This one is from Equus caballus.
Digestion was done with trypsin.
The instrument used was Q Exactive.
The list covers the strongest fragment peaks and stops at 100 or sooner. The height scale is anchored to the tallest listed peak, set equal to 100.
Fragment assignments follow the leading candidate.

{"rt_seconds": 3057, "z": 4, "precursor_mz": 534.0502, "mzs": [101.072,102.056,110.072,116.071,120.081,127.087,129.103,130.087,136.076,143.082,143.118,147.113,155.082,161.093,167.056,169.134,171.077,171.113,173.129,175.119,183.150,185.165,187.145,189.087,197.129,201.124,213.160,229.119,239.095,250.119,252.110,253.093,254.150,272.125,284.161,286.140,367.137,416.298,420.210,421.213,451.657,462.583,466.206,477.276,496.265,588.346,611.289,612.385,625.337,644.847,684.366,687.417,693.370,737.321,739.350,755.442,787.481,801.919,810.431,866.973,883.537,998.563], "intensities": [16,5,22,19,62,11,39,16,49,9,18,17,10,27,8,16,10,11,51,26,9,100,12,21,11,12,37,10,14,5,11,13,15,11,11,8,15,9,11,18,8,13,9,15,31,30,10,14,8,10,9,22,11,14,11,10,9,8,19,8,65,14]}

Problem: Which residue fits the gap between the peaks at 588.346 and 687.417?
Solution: Gap of 99.071 observed, consistent with residue mass 99.068 for valine (V).

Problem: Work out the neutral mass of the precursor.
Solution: A neutral mass of 2132.172 Da follows from (m/z − 1.00728) × 4.

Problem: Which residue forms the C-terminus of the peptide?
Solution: Lysine, written K.

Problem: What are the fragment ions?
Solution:
| m/z | ion |
|---|---|
| 110.07 | Imm-H |
| 129.10 | y1-H2O |
| 130.09 | y1-NH3 |
| 147.11 | y1 |
| 185.17 | a2 |
| 213.16 | b2 |
| 272.13 | int GDV |
| 286.14 | int IGD |
| 367.14 | int NHD |
| 416.30 | y3 |
| 466.21 | int VNHD |
| 588.35 | y5 |
| 625.34 | y11^2+ |
| 687.42 | y6 |
| 810.43 | y15^2+ |
| 866.97 | y16^2+ |
| 883.54 | y8 |
| 998.56 | b10 |

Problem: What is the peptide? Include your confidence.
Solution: LVTSIGDVVNHDPVVGDRLK
Confidence: very high